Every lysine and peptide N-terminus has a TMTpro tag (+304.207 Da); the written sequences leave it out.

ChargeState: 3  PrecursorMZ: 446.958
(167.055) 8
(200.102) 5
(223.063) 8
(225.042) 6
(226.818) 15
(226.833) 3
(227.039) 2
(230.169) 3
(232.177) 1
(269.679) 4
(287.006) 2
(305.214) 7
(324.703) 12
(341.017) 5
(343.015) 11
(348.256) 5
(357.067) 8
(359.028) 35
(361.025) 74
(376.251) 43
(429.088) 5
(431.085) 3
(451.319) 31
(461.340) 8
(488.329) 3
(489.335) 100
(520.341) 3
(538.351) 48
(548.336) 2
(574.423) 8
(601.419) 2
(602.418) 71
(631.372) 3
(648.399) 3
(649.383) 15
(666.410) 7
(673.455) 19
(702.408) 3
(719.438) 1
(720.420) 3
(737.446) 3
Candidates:
#1 ALLAQSK (very strong)
Modified residues: only the fixed ones | Matched intensity: 66% | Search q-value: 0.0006 | Protein: Valine--tRNA ligase (valS, Q6MQK8) | Location: 874-880 | Species: Bdellovibrio bacteriovorus | Measured neutral mass: 1337.852 Da | Stretches of unproven order: none
Assignments:
b2: 489.335
b3: 602.418
y2: 538.351
b1: 376.251
y1: 451.319
b4: 673.455
y3-17: 649.383
y3-18(2+): 324.703
a3: 574.423
a2: 461.340
tag ion: 305.214
y3: 666.410
int. AQ: 200.102
a1: 348.256
y2(2+): 269.679
y4-17: 720.420
y2-18: 520.341
y3-18: 648.399
y4: 737.446
y4-18: 719.438

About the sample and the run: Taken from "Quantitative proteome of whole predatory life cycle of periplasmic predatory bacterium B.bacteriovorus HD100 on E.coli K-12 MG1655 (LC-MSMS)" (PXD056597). Sample origin: Bdellovibrio bacteriovorus HD100. Digestion of the proteins employed trypsin. The mass spectrometer was Orbitrap Fusion Lumos.